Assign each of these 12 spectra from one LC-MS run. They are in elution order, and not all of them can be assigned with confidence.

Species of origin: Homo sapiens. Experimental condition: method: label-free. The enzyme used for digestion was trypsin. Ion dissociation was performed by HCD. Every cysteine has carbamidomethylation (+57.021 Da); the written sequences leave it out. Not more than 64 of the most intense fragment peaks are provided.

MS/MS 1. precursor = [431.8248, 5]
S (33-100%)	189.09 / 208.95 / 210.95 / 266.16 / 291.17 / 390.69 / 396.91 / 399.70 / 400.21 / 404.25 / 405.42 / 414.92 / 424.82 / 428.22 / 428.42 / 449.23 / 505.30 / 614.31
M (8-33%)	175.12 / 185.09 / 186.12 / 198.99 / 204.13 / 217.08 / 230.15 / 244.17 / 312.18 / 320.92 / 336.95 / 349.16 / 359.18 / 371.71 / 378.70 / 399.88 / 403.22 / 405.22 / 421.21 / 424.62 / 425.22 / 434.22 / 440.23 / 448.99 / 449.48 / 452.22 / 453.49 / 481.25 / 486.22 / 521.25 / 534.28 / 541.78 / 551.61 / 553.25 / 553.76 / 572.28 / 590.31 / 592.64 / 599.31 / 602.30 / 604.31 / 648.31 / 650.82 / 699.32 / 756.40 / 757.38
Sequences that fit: {"DTKPNHHKPSSAVNHTISGK": "99%"}
Elemental formula: C91H147N31O30
Peak annotations: 204.13 -> y2, 291.17 -> y3, 404.25 -> y4, 505.30 -> y5, 756.40 -> y7, 378.70 -> y7++, 599.31 -> y12++, 399.88 -> y12+++, 604.31 -> y17+++, 217.08 -> b2, 650.82 -> b12++, 434.22 -> b12+++, 757.38 -> b14++, 186.12 -> y2-H2O, 541.78 -> y11-H2O++, 590.31 -> y12-H2O++, 189.09 -> a2, 428.22 -> p-H2O^5, 428.42 -> p-NH3^5, 349.16 -> PNH internal, 403.22 -> HHK internal, 452.22 -> VNHT internal, 486.22 -> PNHH internal, 614.31 -> PNHHK internal

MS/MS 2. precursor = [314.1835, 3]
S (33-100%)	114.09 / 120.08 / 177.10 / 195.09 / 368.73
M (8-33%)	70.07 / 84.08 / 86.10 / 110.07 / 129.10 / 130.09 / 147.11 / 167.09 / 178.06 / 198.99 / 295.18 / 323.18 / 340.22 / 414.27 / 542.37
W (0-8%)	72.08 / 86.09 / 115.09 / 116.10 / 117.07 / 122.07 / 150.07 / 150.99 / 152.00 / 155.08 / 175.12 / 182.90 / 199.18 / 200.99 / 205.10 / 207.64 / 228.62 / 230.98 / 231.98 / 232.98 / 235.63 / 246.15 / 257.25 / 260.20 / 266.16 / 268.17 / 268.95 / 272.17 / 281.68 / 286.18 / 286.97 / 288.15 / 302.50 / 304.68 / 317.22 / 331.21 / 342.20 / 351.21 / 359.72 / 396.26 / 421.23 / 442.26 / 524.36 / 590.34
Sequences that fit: {"GFGHKPGLK": "99%"}
Elemental formula: C44H69N13O10
Peak annotations: 147.11 -> y1, 260.20 -> y2, 317.22 -> y3, 414.27 -> y4, 207.64 -> y4++, 542.37 -> y5, 340.22 -> y6++, 368.73 -> y7++, 246.15 -> y7+++, 442.26 -> y8++, 295.18 -> y8+++, 205.10 -> b2, 129.10 -> y1-H2O, 130.09 -> y1-NH3, 396.26 -> y4-H2O, 177.10 -> a2, 155.08 -> PG internal, 167.09 -> GH-CO internal, 195.09 -> GH internal, 266.16 -> HK internal, 268.17 -> PGL internal, 323.18 -> GHK internal, 70.07 -> immonium P, 84.08 -> immonium K-NH3, 86.10 -> immonium L/I, 110.07 -> immonium H, 120.08 -> immonium F

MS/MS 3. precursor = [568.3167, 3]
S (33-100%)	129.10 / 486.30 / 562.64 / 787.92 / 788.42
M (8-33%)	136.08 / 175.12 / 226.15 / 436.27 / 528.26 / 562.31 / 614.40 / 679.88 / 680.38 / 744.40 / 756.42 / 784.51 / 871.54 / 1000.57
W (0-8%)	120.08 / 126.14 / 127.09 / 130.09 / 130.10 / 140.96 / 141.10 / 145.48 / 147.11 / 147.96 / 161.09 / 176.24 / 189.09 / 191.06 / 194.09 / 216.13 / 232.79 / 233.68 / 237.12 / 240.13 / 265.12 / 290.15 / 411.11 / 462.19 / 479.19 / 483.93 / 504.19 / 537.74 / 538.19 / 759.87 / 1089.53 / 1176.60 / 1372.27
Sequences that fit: {"KSETEKESGLKPTLR": "99%"}
Elemental formula: C72H127N21O26
Peak annotations: 175.12 -> y1, 486.30 -> y4, 614.40 -> y5, 784.51 -> y7, 871.54 -> y8, 436.27 -> y8++, 1000.57 -> y9, 679.88 -> y12++, 744.40 -> y13++, 787.92 -> y14++, 216.13 -> b2, 1089.53 -> b10, 562.31 -> p-H2O+++, 562.64 -> p-NH3+++, 226.15 -> KP internal, 788.42 -> y14++ M+1

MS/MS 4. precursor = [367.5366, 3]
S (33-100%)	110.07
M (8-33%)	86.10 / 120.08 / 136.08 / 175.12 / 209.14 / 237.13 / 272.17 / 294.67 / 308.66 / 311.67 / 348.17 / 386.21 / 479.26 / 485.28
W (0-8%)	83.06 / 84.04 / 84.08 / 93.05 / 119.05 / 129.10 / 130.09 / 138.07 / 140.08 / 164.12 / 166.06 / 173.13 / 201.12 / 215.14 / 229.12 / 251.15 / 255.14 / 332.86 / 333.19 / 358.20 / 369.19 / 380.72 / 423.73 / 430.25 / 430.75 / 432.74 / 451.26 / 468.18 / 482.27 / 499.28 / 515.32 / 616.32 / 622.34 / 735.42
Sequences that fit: {"HVELHVNPR": "99%"}
Elemental formula: C48H77N17O13
Peak annotations: 175.12 -> y1, 272.17 -> y2, 386.21 -> y3, 485.28 -> y4, 622.34 -> y5, 311.67 -> y5++, 735.42 -> y6, 432.74 -> y7++, 482.27 -> y8++, 237.13 -> b2, 479.26 -> b4, 616.32 -> b5, 308.66 -> b5++, 358.20 -> b6++, 255.14 -> y2-NH3, 369.19 -> y3-NH3, 423.73 -> y7-H2O++, 348.17 -> b3-H2O, 209.14 -> a2, 451.26 -> a4, 201.12 -> VE-CO internal, 229.12 -> VE internal, 251.15 -> LH internal, 84.04 -> immonium E-H2O, 86.10 -> immonium L/I, 110.07 -> immonium H

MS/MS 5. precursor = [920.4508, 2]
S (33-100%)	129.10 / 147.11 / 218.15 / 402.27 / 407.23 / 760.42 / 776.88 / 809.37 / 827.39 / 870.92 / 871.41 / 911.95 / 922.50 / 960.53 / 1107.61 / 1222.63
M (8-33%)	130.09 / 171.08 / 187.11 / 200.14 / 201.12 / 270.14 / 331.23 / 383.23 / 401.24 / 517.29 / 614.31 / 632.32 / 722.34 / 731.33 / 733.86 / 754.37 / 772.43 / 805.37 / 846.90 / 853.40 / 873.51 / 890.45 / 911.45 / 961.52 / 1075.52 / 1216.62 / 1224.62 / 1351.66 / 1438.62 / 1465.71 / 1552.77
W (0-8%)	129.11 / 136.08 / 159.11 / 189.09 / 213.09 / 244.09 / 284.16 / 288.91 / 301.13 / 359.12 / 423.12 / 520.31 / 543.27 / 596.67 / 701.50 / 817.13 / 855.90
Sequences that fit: {"VSTSNEDFSLKDDALAK": "99%"}
Elemental formula: C78H126N20O31
Peak annotations: 147.11 -> y1, 218.15 -> y2, 331.23 -> y3, 402.27 -> y4, 517.29 -> y5, 632.32 -> y6, 760.42 -> y7, 873.51 -> y8, 960.53 -> y9, 1107.61 -> y10, 1222.63 -> y11, 1351.66 -> y12, 1465.71 -> y13, 1552.77 -> y14, 776.88 -> y14++, 827.39 -> y15++, 870.92 -> y16++, 187.11 -> b2, 1438.62 -> b13, 129.10 -> y1-H2O, 130.09 -> y1-NH3, 200.14 -> y2-H2O, 201.12 -> y2-NH3, 614.31 -> y6-H2O, 270.14 -> b3-H2O, 159.11 -> a2, 911.45 -> p-H2O++, 911.95 -> p-NH3++, 171.08 -> ST-H2O internal, 189.09 -> ST internal, 244.09 -> NE internal, 359.12 -> NED internal

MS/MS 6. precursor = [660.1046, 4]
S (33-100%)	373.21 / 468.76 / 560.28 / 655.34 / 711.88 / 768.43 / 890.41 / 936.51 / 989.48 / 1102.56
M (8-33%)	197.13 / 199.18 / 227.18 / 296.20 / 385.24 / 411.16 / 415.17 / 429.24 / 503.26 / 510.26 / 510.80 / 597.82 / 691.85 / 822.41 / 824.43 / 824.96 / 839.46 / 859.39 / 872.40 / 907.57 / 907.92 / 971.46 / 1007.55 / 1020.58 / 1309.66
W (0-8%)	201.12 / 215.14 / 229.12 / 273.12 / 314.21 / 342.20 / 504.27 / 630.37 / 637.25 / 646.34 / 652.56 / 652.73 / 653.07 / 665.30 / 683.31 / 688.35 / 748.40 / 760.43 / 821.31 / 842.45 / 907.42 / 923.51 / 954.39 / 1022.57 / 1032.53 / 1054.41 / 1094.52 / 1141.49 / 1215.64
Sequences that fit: {"KLSETEDSVIIIDSSPTALKHPEK": "90%"}
Elemental formula: C115H193N29O41
Peak annotations: 373.21 -> y3, 510.26 -> y4, 1020.58 -> y9, 510.80 -> y9++, 597.82 -> y11++, 1309.66 -> y12, 655.34 -> y12++, 711.88 -> y13++, 768.43 -> y14++, 824.96 -> y15++, 688.35 -> b6, 890.41 -> b8, 989.48 -> b9, 1102.56 -> b10, 1215.64 -> b11, 646.34 -> y12-H2O++, 872.40 -> b8-H2O, 971.46 -> b9-H2O, 199.18 -> II-CO internal, 201.12 -> LS internal, 227.18 -> II internal, 229.12 -> ID internal

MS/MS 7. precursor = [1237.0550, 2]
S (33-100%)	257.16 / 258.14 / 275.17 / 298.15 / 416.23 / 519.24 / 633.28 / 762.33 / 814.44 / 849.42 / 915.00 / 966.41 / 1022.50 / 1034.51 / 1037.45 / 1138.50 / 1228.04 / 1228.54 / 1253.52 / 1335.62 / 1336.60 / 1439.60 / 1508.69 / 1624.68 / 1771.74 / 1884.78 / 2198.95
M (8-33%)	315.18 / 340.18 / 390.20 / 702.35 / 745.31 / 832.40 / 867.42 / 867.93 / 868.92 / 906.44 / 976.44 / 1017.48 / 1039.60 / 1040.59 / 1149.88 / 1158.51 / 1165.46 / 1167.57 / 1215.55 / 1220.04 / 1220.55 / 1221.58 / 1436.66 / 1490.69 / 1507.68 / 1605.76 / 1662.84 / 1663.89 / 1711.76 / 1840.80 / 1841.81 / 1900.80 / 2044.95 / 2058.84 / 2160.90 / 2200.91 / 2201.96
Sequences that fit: {"KWTGTQFGQWDTAGFENEDQK": "99%"}
Elemental formula: C110H153N29O37
Peak annotations: 275.17 -> y2, 390.20 -> y3, 519.24 -> y4, 633.28 -> y5, 762.33 -> y6, 966.41 -> y8, 1037.45 -> y9, 1138.50 -> y10, 1253.52 -> y11, 1439.60 -> y12, 1624.68 -> y14, 1771.74 -> y15, 315.18 -> b2, 416.23 -> b3, 702.35 -> b6, 849.42 -> b7, 906.44 -> b8, 1034.51 -> b9, 1335.62 -> b11, 1436.66 -> b12, 1507.68 -> b13, 1711.76 -> b15, 1840.80 -> b16, 2198.95 -> b19, 257.16 -> y2-H2O, 258.14 -> y2-NH3, 745.31 -> y6-NH3, 298.15 -> b2-NH3, 832.40 -> b7-NH3, 1017.48 -> b9-NH3, 1490.69 -> b13-NH3, 1228.04 -> p-H2O++, 1228.54 -> p-NH3++, 1508.69 -> b13 M+1, 1841.81 -> b16 M+1

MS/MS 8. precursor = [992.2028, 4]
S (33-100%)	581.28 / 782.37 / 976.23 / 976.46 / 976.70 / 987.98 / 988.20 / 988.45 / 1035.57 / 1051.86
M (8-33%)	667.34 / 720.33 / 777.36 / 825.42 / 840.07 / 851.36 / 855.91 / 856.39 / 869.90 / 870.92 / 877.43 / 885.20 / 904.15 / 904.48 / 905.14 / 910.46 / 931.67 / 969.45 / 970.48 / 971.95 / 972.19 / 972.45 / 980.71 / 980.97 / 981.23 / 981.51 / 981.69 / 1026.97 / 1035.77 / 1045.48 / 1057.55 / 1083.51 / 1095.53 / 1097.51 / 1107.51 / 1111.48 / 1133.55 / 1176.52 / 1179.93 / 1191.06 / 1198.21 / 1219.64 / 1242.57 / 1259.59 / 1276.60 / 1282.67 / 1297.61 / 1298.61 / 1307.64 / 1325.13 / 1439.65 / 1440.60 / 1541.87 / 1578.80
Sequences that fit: {"SGVMSEKDHM[Oxidation]VTMHDVLDAQWLYDNHKDESYLR": "35%", "SGVM[Oxidation]SEKDHMVTMHDVLDAQWLYDNHKDESYLR": "25%", "SGVMSEKDHMVTM[Oxidation]HDVLDAQWLYDNHKDESYLR": "25%"}
Peak annotations (top candidate): 667.34 -> y5, 782.37 -> y6, 910.46 -> y7, 581.28 -> y9++, 1276.60 -> y10, 1439.65 -> y11, 720.33 -> y11++, 869.90 -> y13++, 969.45 -> y15++, 1026.97 -> y16++, 1083.51 -> y17++, 851.36 -> b15++

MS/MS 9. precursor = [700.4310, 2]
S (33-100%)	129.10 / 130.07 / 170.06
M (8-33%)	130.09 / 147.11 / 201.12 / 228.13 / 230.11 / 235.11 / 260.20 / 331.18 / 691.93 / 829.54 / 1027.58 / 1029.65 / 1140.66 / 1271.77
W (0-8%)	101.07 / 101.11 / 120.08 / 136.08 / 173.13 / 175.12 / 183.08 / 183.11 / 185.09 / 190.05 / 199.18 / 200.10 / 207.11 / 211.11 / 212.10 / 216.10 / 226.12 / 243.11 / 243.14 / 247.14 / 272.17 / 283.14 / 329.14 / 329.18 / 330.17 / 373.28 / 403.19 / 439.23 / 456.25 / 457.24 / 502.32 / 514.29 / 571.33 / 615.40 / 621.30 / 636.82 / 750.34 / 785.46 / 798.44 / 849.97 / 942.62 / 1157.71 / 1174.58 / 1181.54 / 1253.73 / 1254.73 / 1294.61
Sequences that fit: {"KNQSLTLIELLK": "99%"}
Elemental formula: C63H114N16O19
Peak annotations: 147.11 -> y1, 260.20 -> y2, 373.28 -> y3, 502.32 -> y4, 615.40 -> y5, 829.54 -> y7, 942.62 -> y8, 1029.65 -> y9, 1157.71 -> y10, 1271.77 -> y11, 243.14 -> b2, 571.33 -> b5, 785.46 -> b7, 1027.58 -> b9, 514.29 -> b9++, 1140.66 -> b10, 1253.73 -> b11, 129.10 -> y1-H2O, 130.09 -> y1-NH3, 1254.73 -> y11-NH3, 226.12 -> b2-NH3, 101.11 -> a1, 329.18 -> QSL internal, 101.07 -> immonium Q

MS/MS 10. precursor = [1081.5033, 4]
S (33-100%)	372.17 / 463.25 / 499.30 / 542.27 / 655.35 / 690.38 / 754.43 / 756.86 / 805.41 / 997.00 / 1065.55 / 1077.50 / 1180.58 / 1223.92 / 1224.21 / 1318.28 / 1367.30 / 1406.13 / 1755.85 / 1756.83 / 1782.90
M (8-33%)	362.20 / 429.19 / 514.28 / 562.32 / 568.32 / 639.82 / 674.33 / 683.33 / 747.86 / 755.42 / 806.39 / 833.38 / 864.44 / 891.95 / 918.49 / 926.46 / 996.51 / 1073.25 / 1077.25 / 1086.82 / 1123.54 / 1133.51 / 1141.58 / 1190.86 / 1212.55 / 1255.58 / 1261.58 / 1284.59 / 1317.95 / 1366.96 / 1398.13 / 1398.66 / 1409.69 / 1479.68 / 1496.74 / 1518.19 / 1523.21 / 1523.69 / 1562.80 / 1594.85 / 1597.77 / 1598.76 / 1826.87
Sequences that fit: {"SHFGLIVGDSQHSFPFSGDETNHASATSTQDFLDQVTSQK": "99%"}
Elemental formula: C187H276N52O67
Peak annotations: 362.20 -> y3, 463.25 -> y4, 562.32 -> y5, 690.38 -> y6, 805.41 -> y7, 918.49 -> y8, 1065.55 -> y9, 1180.58 -> y10, 1409.69 -> y12, 1496.74 -> y13, 1597.77 -> y14, 1755.85 -> y16, 1826.87 -> y17, 1406.13 -> y26++, 1479.68 -> y27++, 1523.21 -> y28++, 1317.95 -> y37+++, 1366.96 -> y38+++, 372.17 -> b3, 429.19 -> b4, 542.27 -> b5, 655.35 -> b6, 754.43 -> b7, 926.46 -> b9, 1141.58 -> b11, 639.82 -> b12++, 683.33 -> b13++, 756.86 -> b14++, 1756.83 -> b16, 1284.59 -> b24++, 1086.82 -> b31+++, 1123.54 -> b11-H2O, 1261.58 -> b12-NH3, 674.33 -> b13-H2O++, 747.86 -> b14-H2O++, 1077.25 -> p-NH3++++, 1077.50 -> p-NH3++++ M+1, 1318.28 -> y37+++ M+1, 1367.30 -> y38+++ M+1, 1598.76 -> y14 M+1

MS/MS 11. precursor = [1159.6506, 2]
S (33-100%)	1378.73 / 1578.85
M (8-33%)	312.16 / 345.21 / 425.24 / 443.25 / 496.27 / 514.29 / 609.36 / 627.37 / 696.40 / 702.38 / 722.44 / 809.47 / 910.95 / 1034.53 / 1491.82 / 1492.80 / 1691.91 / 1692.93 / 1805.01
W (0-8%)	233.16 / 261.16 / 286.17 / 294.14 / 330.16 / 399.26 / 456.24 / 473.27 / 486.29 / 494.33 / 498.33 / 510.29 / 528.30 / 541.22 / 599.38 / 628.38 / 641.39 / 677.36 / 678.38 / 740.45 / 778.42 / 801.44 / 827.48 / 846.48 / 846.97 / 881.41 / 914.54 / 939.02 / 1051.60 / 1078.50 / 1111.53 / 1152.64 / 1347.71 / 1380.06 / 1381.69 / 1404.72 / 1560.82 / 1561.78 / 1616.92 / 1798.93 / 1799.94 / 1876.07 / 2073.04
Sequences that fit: {"EVTLALLSLPETHLVTQQPTK": "99%"}
Elemental formula: C104H176N26O33
Peak annotations: 345.21 -> y3, 473.27 -> y4, 702.38 -> y6, 801.44 -> y7, 914.54 -> y8, 1051.60 -> y9, 1152.64 -> y10, 1378.73 -> y12, 1491.82 -> y13, 1578.85 -> y14, 1691.91 -> y15, 846.48 -> y15++, 1805.01 -> y16, 1876.07 -> y17, 330.16 -> b3, 443.25 -> b4, 514.29 -> b5, 627.37 -> b6, 740.45 -> b7, 827.48 -> b8, 1616.92 -> b15, 456.24 -> y4-NH3, 1560.82 -> y14-H2O, 312.16 -> b3-H2O, 425.24 -> b4-H2O, 496.27 -> b5-H2O, 609.36 -> b6-H2O, 722.44 -> b7-H2O, 809.47 -> b8-H2O, 486.29 -> a5, 599.38 -> a6, 286.17 -> TLA internal, 399.26 -> TLAL internal, 677.36 -> PETHLV internal

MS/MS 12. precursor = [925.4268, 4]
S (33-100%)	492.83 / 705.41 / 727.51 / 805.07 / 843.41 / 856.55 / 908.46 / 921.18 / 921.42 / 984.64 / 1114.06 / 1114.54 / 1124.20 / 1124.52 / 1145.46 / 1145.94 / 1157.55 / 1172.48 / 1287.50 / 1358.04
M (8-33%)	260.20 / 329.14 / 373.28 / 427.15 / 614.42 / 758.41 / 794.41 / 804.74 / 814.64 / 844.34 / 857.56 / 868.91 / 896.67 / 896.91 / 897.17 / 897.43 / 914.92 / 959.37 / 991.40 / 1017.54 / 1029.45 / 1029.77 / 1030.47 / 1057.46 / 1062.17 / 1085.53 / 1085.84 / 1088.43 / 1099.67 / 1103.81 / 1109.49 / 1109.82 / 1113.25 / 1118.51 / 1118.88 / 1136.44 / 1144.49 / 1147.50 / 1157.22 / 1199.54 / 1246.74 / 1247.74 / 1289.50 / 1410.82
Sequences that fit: {"DNVDAQEREDDGKGEEEEEDYFDKELIQLIK": "99%"}
Elemental formula: C156H240N40O64
Peak annotations: 260.20 -> y2, 373.28 -> y3, 614.42 -> y5, 727.51 -> y6, 856.55 -> y7, 984.64 -> y8, 492.83 -> y8++, 1099.67 -> y9, 1246.74 -> y10, 705.41 -> y11++, 1085.53 -> y17++, 1114.06 -> y18++, 804.74 -> y20+++, 1062.17 -> y26+++, 1085.84 -> y27+++, 1124.20 -> y28+++, 1157.22 -> y29+++, 896.67 -> y30++++, 329.14 -> b3, 1057.46 -> b9, 1172.48 -> b10, 1287.50 -> b11, 1145.46 -> b20++, 1358.04 -> b23++, 991.40 -> b25+++, 1109.49 -> b28+++, 427.15 -> b4-NH3, 1136.44 -> b20-H2O++, 1144.49 -> a10, 921.18 -> p-NH3++++, 805.07 -> y20+++ M+1, 896.91 -> y30++++ M+1, 897.17 -> y30++++ M+2, 897.43 -> y30++++ M+3, 1157.55 -> y29+++ M+1